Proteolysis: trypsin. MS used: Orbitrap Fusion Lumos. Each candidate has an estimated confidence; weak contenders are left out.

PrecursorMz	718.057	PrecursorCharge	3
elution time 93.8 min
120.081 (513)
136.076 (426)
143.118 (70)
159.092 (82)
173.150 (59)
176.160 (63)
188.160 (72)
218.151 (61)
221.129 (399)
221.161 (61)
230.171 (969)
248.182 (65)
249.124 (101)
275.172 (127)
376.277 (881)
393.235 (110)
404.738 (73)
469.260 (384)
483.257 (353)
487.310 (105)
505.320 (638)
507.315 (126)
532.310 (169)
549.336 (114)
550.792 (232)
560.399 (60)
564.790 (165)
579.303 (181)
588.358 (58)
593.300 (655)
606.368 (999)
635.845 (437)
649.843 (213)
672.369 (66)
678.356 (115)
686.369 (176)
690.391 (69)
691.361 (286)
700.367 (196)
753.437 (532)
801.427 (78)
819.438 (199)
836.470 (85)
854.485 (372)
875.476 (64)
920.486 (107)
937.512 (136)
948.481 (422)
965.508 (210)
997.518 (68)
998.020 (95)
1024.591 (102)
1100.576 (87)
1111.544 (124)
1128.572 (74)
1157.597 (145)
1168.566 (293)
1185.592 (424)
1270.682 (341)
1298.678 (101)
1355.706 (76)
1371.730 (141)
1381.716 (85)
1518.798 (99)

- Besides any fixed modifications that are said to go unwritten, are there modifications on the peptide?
  Yes. Present: a TMT 6/10/11-plex tag on the N-terminus and a TMT 6/10/11-plex tag on K13.

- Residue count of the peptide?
  13 residues long.

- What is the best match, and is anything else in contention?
  (+229.16)-YRWTEYGLTFTEK(+229.16) (0.99)

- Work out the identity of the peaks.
  - 120.081: imm(F)
- 136.076: imm(Y)
- 159.092: imm(W)
- 221.129: int(TF-CO)
- 230.171: cleaved tag
- 249.124: int(TF)
- 275.172: b2++
- 376.277: y1
- 393.235: b1
- 483.257: b5++
- 487.310: y2-H2O
- 505.320: y2
- 532.310: b2-NH3
- 549.336: b2
- 564.790: b6++
- 588.358: y3-H2O
- 593.300: b7++
- 606.368: y3
- 649.843: b8++
- 691.361: b9-H2O++
- 700.367: b9++
- 753.437: y4
- 819.438: b4-NH3
- 836.470: b4
- 854.485: y5
- 937.512: a5
- 948.481: b5-NH3
- 965.508: b5
- 1024.591: y7
- 1100.576: a6
- 1111.544: b6-NH3
- 1128.572: b6
- 1157.597: a7
- 1168.566: b7-NH3
- 1185.592: b7
- 1270.682: a8
- 1298.678: b8
- 1381.716: b9-H2O

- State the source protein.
  Non-selective voltage-gated ion channel VDAC1 (Vdac1, Q60932), residues 75 to 87.

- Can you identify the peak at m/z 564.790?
  m/z 564.790 = b6++; the first 6 residues (YRWTEY), charge 2+.

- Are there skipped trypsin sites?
  Yes, 1; the enzyme did not cut after R2.

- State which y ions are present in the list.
  y1, y2, y3, y4, y5 and y7.